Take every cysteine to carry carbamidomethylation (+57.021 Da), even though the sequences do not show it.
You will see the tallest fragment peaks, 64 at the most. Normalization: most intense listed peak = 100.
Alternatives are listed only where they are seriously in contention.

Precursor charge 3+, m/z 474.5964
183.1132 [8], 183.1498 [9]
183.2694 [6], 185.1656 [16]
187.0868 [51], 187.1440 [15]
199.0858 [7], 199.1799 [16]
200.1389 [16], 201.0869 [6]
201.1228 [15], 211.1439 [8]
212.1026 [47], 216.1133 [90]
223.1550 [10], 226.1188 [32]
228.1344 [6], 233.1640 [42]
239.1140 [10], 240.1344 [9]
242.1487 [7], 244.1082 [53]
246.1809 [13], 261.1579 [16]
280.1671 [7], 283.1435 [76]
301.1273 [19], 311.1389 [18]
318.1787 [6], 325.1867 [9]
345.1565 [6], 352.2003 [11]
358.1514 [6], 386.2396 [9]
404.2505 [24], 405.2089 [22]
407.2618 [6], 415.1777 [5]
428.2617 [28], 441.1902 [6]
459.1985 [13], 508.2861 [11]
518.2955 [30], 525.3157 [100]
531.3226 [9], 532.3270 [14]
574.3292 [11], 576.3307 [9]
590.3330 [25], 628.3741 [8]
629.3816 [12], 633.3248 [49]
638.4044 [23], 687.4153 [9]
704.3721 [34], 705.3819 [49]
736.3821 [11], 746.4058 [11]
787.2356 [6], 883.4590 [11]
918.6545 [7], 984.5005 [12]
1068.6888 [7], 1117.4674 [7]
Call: LPNLTHLN[Deamidated]LSGNK 90%
Modified residues: deamidation on N8 | Molecular formula: C62H104N18O20 | Calculated mass: 1420.7674 Da | Precursor error: -0.0 ppm | Intensity explained: 15% | Cleavages seen: 10 of 12 | From protein: Acidic leucine-rich nuclear phosphoprotein 32 family member B (ANP32B, Q92688) | Position in protein: 87-99 | Protein's organism: Homo sapiens | Neutral mass: 1420.767 Da | Order not shown by the fragments: L1-P2, N12-K13
Explained peaks: [(261.16, "y2"), (318.18, "y3"), (405.21, "y4"), (518.30, "y5"), (633.32, "y6"), (746.41, "y7"), (883.46, "y8"), (984.50, "y9"), (211.14, "b2"), (325.19, "b3"), (183.15, "a2")]

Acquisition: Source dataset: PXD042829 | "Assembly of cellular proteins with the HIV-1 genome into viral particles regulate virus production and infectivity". Source organism: Homo sapiens. Sample details: strain: SupT1; material: whole-cell lysate; dataset: whole-cell proteome. The digesting enzyme was trypsin. The instrument in this experiment was Q Exactive. Peaks come from MaxQuant's processed lists, in which most multiply charged fragments are given as 1+.